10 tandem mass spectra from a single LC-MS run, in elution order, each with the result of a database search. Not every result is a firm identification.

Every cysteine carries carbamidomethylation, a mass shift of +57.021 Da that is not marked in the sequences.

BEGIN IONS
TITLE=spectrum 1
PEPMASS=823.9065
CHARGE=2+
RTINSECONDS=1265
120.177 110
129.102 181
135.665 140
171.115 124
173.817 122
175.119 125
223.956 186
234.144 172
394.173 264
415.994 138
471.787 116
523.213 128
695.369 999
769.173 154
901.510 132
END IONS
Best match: KGGGLHSSSLTVECSK (uncertain, 60%)
Marked peaks:
mz,ion
234.144,y2
394.173,y3
523.213,y4
129.102,y1-18

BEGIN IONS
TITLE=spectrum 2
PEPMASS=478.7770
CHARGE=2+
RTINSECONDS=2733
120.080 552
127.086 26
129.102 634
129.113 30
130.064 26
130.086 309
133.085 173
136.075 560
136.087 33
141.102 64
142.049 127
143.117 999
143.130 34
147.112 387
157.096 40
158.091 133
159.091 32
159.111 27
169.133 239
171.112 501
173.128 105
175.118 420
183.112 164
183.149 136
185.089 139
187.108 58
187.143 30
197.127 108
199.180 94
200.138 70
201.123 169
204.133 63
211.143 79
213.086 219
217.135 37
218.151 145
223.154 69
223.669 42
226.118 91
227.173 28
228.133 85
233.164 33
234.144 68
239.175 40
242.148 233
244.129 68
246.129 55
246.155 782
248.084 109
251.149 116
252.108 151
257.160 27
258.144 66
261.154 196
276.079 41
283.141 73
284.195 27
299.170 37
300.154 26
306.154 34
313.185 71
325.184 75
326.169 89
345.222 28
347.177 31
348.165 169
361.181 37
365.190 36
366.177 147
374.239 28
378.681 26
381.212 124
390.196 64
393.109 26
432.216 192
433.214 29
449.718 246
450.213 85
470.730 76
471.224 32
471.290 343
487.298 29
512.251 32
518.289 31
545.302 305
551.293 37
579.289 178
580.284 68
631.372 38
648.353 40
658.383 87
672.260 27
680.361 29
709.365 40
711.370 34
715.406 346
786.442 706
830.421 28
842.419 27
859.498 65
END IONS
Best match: AVAGLLADAR (secure, 99%)
Share of listed intensity explained: 36% | Protein's organism: Mus musculus
Marked peaks:
mz,ion
175.118,y1
246.155,y2
361.181,y3
432.216,y4
545.302,y5
658.383,y6
715.406,y7
786.442,y8
171.112,b2
242.148,b3
299.170,b4
158.091,y1-17
143.117,a2
228.133,internal VAG
284.195,internal GLL
300.154,internal LAD
129.113,imm R

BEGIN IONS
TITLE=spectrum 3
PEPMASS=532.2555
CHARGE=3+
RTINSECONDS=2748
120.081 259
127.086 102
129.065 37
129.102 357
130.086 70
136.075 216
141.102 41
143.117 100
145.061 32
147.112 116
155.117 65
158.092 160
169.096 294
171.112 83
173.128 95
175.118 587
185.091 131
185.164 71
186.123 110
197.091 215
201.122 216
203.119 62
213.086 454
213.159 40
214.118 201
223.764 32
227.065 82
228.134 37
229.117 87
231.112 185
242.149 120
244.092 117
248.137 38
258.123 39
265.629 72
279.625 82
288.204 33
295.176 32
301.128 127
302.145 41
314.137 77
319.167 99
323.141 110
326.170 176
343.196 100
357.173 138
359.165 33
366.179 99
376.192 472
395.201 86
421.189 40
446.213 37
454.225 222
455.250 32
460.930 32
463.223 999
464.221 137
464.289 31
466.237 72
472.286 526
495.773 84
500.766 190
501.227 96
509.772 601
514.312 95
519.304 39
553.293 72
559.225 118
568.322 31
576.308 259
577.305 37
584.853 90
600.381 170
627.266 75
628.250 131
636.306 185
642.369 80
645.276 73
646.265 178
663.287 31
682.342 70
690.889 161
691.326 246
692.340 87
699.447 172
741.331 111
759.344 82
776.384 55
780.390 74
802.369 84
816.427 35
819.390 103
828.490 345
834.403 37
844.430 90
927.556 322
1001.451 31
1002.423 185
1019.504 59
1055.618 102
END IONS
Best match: QFYHSIQDLSGGSR (secure, 99%)
Share of listed intensity explained: 36% | Protein's organism: Mus musculus
Marked peaks:
mz,ion
175.118,y1
319.167,y3
376.192,y4
463.223,y5
576.308,y6
691.326,y7
819.390,y8
1019.504,y10
663.287,b5
158.092,y1-17
302.145,y3-17
359.165,y4-17
802.369,y8-17
258.123,b2-18
421.189,b3-18
559.225,b4-17
279.625,b4-18^2+
645.276,b5-18
646.265,b5-17
323.141,b5-18^2+
759.344,b6-17
1001.451,b8-18
1002.423,b8-17
501.227,b8-18^2+
248.137,a2
357.173,internal IQD
466.237,internal HSIQ
120.081,imm F
136.075,imm Y
Probable co-eluting peptide: VNPDLQVEVKPSIR/3 at m/z 531.97, with b2 214.118, y4 472.286, y5 600.381, y6 699.447, y7 828.490, y8 927.556, y9 1055.618

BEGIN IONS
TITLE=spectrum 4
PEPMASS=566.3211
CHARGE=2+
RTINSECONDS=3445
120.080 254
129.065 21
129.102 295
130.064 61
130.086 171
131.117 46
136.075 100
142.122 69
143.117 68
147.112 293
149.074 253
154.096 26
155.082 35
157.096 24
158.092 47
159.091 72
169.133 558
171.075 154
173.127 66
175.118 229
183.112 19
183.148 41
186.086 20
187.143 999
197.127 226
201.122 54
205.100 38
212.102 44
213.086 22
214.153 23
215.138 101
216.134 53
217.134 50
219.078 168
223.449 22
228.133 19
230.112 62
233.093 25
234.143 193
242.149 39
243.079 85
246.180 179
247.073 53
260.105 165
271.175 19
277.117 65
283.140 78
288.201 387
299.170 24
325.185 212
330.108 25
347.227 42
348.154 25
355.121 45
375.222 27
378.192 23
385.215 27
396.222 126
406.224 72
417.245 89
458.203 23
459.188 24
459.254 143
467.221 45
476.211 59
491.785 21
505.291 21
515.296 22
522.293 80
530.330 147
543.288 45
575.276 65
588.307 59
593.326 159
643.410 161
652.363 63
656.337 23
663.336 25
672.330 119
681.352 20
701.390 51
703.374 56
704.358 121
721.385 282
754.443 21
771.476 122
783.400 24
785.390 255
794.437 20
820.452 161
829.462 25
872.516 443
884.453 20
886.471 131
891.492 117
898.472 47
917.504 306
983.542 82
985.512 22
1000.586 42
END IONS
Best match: TIPVQAFEVK (secure, 99%)
Share of listed intensity explained: 43% | Protein's organism: Mus musculus
Marked peaks:
mz,ion
147.112,y1
246.180,y2
375.222,y3
522.293,y4
593.326,y5
721.385,y6
820.452,y7
917.504,y8
459.254,y8^2+
215.138,b2
129.102,y1-18
130.086,y1-17
703.374,y6-18
704.358,y6-17
197.127,b2-18
187.143,a2
299.170,internal VQA
325.185,internal PVQ
348.154,internal AFE
396.222,internal PVQA
476.211,internal QAFE
543.288,internal PVQAF
672.330,internal PVQAFE
120.080,imm F
Probable co-eluting peptide: MQTQLLELR/2 at m/z 566.31, with y1 175.118, b2 260.105, y2 288.201, y3 417.245, y4 530.330, y5 643.410, y7 872.516

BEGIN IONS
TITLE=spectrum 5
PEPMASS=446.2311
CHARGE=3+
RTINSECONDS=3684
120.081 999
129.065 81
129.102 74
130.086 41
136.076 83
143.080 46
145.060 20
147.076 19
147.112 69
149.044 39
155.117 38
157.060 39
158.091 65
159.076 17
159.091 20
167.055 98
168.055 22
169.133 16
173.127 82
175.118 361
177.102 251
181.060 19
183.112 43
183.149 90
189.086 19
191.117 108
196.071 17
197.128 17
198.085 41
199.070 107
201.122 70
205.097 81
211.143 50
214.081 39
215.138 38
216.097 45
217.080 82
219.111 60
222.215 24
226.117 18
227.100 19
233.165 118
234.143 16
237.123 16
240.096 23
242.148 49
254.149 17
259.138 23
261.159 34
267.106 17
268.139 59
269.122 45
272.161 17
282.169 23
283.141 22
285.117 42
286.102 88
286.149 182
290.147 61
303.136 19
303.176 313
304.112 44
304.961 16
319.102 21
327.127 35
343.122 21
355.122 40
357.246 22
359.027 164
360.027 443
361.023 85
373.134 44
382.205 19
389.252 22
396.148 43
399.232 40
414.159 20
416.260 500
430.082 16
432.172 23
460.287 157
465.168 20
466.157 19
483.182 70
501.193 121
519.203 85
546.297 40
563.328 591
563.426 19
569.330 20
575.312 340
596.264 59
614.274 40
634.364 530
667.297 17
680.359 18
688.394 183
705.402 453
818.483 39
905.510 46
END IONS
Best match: AGSSESIAAFIQR (secure, 99%)
Share of listed intensity explained: 63% | Protein's organism: Mus musculus
Marked peaks:
mz,ion
175.118,y1
303.176,y2
416.260,y3
563.328,y4
282.169,y4^2+
634.364,y5
705.402,y6
818.483,y7
905.510,y8
129.065,b2
216.097,b3
432.172,b5
519.203,b6
158.091,y1-17
286.149,y2-17
399.232,y3-17
546.297,y4-17
198.085,b3-18
285.117,b4-18
414.159,b5-18
501.193,b6-18
614.274,b7-18
143.080,internal AA
145.060,internal GS
173.127,internal SI-28
183.112,internal SI-18
189.086,internal SE-28
191.117,internal AF-28
199.070,internal SE-18
201.122,internal SI
217.080,internal SE
219.111,internal AF
233.165,internal FI-28
242.148,internal IQ
254.149,internal SIA-18
261.159,internal FI
272.161,internal SIA
286.102,internal SSE-18
290.147,internal AAF
304.112,internal SSE
120.081,imm F

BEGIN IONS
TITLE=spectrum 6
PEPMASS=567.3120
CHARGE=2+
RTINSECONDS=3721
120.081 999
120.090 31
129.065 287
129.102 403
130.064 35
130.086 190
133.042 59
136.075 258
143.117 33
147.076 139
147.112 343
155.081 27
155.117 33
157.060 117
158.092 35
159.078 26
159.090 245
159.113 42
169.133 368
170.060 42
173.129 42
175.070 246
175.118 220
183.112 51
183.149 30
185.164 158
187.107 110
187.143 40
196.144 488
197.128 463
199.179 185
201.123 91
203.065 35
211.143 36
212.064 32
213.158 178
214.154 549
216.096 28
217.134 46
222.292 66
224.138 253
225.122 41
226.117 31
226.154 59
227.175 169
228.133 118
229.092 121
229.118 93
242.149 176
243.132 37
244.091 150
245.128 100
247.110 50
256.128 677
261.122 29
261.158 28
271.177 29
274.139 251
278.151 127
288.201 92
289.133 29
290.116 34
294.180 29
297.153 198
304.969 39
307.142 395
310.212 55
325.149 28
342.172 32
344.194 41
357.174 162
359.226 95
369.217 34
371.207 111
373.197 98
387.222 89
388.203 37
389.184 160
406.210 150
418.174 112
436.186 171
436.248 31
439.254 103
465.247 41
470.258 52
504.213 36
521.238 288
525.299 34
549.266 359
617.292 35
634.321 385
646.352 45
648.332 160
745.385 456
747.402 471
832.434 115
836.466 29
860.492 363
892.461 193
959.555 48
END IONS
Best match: SSVLLLDQMK (secure, 99%)
Share of listed intensity explained: 33% | Protein's organism: Mus musculus
Marked peaks:
mz,ion
147.112,y1
278.151,y2
406.210,y3
521.238,y4
634.321,y5
747.402,y6
860.492,y7
959.555,y8
175.070,b2
274.139,b3
387.222,b4
129.102,y1-18
130.086,y1-17
388.203,y3-18
389.184,y3-17
504.213,y4-17
617.292,y5-17
157.060,b2-18
256.128,b3-18
147.076,a2
359.226,a4
357.174,internal LDQ
470.258,internal LLDQ
Probable co-eluting peptide: QIFPVLECK/2 at m/z 567.30, with b2 242.149, y2 307.142, y3 436.186, y4 549.266, y5 648.332, y6 745.385, y7 892.461

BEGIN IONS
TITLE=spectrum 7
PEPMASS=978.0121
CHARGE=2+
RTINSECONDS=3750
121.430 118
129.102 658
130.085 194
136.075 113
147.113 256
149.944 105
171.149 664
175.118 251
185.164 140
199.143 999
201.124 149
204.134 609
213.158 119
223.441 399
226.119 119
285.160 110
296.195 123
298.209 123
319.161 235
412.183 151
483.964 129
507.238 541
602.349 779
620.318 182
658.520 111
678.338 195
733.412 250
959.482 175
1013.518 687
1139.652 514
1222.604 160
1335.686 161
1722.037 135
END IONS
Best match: VVVTGDNMGHVILLSTDGK (secure, 99%)
Share of listed intensity explained: 62% | Protein's organism: Mus musculus
Marked peaks:
mz,ion
147.113,y1
204.134,y2
319.161,y3
507.238,y5
620.318,y6
733.412,y7
1139.652,y11
199.143,b2
298.209,b3
1222.604,b12
1335.686,b13
129.102,y1-18
130.085,y1-17
171.149,a2
185.164,internal VI-28
201.124,internal VT
213.158,internal VI

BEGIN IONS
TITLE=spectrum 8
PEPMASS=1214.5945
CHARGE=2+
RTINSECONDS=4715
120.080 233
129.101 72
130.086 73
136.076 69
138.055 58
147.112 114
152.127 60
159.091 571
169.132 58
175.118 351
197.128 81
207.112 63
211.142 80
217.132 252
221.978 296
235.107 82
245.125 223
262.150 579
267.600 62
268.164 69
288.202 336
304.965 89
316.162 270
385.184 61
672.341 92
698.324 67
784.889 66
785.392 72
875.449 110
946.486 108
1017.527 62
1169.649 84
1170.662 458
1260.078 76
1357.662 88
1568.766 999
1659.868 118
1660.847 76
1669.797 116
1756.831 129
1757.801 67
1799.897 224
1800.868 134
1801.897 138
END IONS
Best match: GLWPFASTPGGGGPEAAGSEQSLVR (probable, 90%)
Share of listed intensity explained: 44% | Protein's organism: Mus musculus
Marked peaks:
mz,ion
175.118,y1
875.449,y8
946.486,y9
1017.527,y10
1357.662,y14
1568.766,y17
784.889,y17^2+
1669.797,y18
1756.831,y19
672.341,b6
316.162,internal PFA
120.080,imm F
159.091,imm W
785.392,y17^2+ M+1

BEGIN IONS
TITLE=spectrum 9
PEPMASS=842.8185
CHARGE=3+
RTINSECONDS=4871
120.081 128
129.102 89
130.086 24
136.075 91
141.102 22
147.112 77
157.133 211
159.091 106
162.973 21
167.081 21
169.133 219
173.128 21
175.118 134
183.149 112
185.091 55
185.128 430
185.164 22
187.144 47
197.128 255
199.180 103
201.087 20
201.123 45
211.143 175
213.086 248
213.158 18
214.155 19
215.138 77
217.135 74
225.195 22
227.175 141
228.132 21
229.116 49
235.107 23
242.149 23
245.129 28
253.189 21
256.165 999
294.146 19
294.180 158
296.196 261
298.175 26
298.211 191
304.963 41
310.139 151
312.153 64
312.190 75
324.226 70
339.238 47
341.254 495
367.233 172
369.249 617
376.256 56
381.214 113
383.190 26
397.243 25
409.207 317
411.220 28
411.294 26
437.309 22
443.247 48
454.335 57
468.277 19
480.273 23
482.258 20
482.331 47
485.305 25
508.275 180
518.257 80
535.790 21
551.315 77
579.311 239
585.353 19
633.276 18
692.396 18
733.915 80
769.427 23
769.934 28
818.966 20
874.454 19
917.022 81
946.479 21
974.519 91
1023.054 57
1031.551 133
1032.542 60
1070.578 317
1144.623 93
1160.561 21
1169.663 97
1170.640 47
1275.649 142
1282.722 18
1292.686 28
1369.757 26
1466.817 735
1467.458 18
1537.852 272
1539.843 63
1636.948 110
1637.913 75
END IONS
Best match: LAAIIPDPVVAPSIVPVLKDEVDR (secure, 99%)
Share of listed intensity explained: 78%
Marked peaks:
mz,ion
175.118,y1
518.257,y4
633.276,y5
874.454,y7
1070.578,y9
535.790,y9^2+
1169.663,y10
1282.722,y11
1369.757,y12
1466.817,y13
733.915,y13^2+
1537.852,y14
769.427,y14^2+
1636.948,y15
818.966,y15^2+
917.022,y17^2+
974.519,y18^2+
1023.054,y19^2+
185.128,b2
256.165,b3
369.249,b4
482.331,b5
157.133,a2
341.254,a4
454.335,a5
167.081,internal PS-18
169.133,internal PV-28
173.128,internal SI-28
183.149,internal IP-28
185.091,internal PS
185.164,internal IV-28
197.128,internal PV
199.180,internal II-28
201.123,internal SI
211.143,internal IP
213.086,internal PD
213.158,internal IV
227.175,internal II
229.116,internal EV
296.196,internal PVV
298.175,internal PSI
298.211,internal AII
310.139,internal PDP
312.153,internal DPV
324.226,internal IIP
367.233,internal PVVA
397.243,internal PSIV
409.207,internal PDPV
411.220,internal DPVV
508.275,internal PDPVV
551.315,internal PVVAPS
579.311,internal PDPVVA
769.934,y14^2+ M+1

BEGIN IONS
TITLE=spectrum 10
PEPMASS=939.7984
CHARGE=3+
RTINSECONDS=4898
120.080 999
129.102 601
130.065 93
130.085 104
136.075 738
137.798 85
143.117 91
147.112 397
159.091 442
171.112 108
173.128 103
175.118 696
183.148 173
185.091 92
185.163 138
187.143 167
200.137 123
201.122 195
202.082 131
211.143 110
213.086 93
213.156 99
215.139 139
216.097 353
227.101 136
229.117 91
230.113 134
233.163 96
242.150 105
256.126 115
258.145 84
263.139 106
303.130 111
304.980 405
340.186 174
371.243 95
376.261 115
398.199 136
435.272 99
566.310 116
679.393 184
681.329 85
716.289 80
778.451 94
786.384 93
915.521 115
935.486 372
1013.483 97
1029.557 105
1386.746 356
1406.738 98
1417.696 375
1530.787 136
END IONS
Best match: ISNTESSQTPELIEMQNHVIMFLR (probable, 90%)
Share of listed intensity explained: 38% | Protein's organism: Mus musculus
Marked peaks:
mz,ion
175.118,y1
435.272,y3
566.310,y4
679.393,y5
778.451,y6
915.521,y7
1029.557,y8
1417.696,y11
1530.787,y12
935.486,y15^2+
201.122,b2
398.199,b4-18
173.128,a2
303.130,internal SNT
340.186,internal PEL
120.080,imm F

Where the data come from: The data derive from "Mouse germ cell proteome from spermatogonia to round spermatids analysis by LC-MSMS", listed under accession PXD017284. The origin of the sample is Mus musculus. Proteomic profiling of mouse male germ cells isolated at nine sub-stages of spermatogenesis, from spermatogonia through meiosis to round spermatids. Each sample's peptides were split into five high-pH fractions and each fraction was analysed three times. Sample details: material: male germ cells; fraction: fraction 3. The protease used was trypsin. Spectra were recorded on Q Exactive HF using HCD fragmentation.